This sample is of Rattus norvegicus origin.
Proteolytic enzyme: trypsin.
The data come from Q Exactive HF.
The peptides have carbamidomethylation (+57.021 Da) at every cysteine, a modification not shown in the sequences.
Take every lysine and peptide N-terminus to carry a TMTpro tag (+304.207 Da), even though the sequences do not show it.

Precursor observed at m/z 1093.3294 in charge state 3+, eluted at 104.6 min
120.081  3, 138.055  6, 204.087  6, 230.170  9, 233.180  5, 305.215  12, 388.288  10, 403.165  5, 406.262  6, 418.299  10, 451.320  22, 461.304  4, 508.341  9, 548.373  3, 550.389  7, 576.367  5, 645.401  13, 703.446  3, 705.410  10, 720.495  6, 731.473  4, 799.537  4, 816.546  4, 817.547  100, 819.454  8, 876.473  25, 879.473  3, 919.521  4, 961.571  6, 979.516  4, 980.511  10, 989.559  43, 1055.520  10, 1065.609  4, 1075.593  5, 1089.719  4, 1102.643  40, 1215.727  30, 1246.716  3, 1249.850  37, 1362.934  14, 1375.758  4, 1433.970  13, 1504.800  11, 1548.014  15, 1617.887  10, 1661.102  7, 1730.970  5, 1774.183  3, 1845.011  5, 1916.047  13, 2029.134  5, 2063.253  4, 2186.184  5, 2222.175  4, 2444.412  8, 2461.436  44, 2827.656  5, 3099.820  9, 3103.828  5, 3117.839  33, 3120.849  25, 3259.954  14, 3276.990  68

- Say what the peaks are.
  451.320 is y1 +K | 550.389 is y2 +V | 720.495 is y4 +GL | 817.547 is y5 +P | 1249.850 is y6 +K | 1362.934 is y7 +I | 1433.970 is y8 +A | 1548.014 is y9 +N | 1661.102 is y10 +L | 1774.183 is y11 +L | 2063.253 is y13 +CE | 406.262 is b1 +T | 576.367 is b3 +GL | 705.410 is b4 +E | 819.454 is b5 +N | 876.473 is b6 +G | 989.559 is b7 +I | 1102.643 is b8 +L | 1215.727 is b9 +L | 1375.758 is b10 +C | 1504.800 is b11 +E | 1617.887 is b12 +L | 1730.970 is b13 +L | 1845.011 is b14 +N | 1916.047 is b15 +A | 2029.134 is b16 +I | 2461.436 is b17 +K | 2827.656 is b21 | 2444.412 is b17-NH3 | 548.373 is a3 | 403.165 is internal-LCE | 731.473 is internal-NAIK | 305.215 is cleaved tag

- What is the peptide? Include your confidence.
  1. TGLENGILLCELLNAIKPGLVK | confident

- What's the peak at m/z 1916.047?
  m/z: 1916.047 | Ion: b15 | Description: the first 15 residues (TGLENGILLCELLNA), charge 1+

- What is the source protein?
  LIM and calponin homology domains 1 (Limch1, A0A8I5XVC5), residues 46 to 67.

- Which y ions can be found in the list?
  y1, y2, y4, y5, y6, y7, y8, y9, y10, y11 and y13.